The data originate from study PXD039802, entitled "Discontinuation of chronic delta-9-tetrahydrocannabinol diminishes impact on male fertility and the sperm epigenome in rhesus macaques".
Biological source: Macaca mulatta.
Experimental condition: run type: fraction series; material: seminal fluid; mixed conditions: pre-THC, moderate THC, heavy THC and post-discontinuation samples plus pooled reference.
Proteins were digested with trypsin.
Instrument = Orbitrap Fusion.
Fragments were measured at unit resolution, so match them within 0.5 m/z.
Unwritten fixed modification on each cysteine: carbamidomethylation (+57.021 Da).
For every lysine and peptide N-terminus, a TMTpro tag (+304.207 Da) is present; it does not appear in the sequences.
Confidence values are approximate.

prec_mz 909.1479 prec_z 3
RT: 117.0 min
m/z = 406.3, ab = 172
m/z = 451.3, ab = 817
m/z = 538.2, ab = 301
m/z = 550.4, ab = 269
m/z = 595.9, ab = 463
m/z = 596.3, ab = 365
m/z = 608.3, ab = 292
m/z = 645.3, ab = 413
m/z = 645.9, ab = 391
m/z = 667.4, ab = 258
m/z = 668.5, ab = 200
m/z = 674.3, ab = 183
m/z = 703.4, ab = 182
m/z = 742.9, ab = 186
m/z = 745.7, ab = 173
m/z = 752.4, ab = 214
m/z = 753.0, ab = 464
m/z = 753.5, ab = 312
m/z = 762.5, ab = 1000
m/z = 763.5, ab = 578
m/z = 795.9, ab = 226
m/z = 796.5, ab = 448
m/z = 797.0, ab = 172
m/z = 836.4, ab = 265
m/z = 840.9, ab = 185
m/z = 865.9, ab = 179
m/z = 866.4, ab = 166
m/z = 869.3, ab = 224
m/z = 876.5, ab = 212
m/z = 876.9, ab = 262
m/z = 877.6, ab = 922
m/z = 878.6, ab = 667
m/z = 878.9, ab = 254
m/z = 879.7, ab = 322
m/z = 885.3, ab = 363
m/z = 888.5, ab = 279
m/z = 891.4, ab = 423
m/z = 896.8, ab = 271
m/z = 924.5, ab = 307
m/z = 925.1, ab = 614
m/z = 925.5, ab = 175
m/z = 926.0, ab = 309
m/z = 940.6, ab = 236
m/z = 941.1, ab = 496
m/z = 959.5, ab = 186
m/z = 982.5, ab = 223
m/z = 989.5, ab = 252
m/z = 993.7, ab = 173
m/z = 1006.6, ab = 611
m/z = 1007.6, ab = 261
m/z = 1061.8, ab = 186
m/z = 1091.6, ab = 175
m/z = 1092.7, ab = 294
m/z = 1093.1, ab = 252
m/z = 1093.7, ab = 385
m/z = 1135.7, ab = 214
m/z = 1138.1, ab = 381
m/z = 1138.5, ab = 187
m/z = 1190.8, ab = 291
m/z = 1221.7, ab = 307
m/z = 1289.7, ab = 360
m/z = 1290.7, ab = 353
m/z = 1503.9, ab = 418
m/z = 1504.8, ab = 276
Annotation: 406.3 -> b1+, 451.3 -> y1+, 550.4 -> y2+, 645.3 -> b9++, 752.4 -> b11++, 762.5 -> y4+, 763.5 -> y4+ isotope, 795.9 -> b12++, 877.6 -> y5+, 878.6 -> y5+ isotope, 924.5 -> b14++, 989.5 -> y6-NH3+, 1006.6 -> y6+, 1007.6 -> y6+ isotope, 1091.6 -> b7+, 1190.8 -> b8+, 1221.7 -> y8+, 1289.7 -> b9+, 1290.7 -> b9+ isotope, 1503.9 -> b11+, 1504.8 -> b11+ isotope
Interpretation: TPEVTCVVVDVSQEDPDVK at M+1
Est. probability: 70%
Not ruled out: TPEVTCVVVDVSQ[+0.9840]EDPDVK (5%)
The extra dalton could be deamidation or an isotope peak.
Measured neutral mass: 2724.422 Da (M+1 peak)